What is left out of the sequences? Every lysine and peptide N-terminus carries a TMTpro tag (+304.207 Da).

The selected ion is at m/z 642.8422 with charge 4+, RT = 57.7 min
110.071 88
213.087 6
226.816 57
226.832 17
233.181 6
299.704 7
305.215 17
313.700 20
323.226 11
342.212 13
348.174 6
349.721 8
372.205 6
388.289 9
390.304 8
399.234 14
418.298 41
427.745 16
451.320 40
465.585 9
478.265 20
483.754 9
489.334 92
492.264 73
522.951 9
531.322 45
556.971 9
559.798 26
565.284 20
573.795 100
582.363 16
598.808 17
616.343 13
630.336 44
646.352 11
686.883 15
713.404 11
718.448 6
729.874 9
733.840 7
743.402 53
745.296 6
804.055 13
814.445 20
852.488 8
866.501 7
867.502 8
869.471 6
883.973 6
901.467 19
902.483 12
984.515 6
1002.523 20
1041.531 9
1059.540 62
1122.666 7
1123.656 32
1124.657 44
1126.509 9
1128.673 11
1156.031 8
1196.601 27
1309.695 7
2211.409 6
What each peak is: 573.795 [b8^2]; 489.334 [b2]; 110.071 [immonium H]; 492.264 [b7^2]; 1059.540 [y11]; 743.402 [y7]; 531.322 [y5]; 630.336 [b9^2]; 418.298 [b1]; 1196.601 [y12]; 565.284 [b8-17^2]; 313.700 [b3^2]; 1002.523 [y10]; 814.445 [y8]; 901.467 [y9]; 598.808 [y12^2]; 305.215 [tag ion]; 427.745 [b6^2]; 686.883 [b10^2]; 399.234 [b5^2]; 342.212 [b4^2]; 646.352 [y6]; 483.754 [b7-17^2]; 522.951 [b12^3]; 1041.531 [y11-18]; 390.304 [a1]; 1309.695 [y13]; 372.205 [y7^2]; 213.087 [internal-PD]; 984.515 [y10-18]
Call: LAHGNGEYLIHGTSAPDSVGLR (secure, 99%)
Chemical formula: C106[13C]7H179N31[15N]2O35
Matched intensity: 65%
Cleavages seen: 17 of 21
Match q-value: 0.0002
Precursor neutral mass: 2567.340 Da
Order not shown by the fragments: S18-R22

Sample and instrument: The protease used was trypsin. Recorded on Orbitrap Fusion Lumos.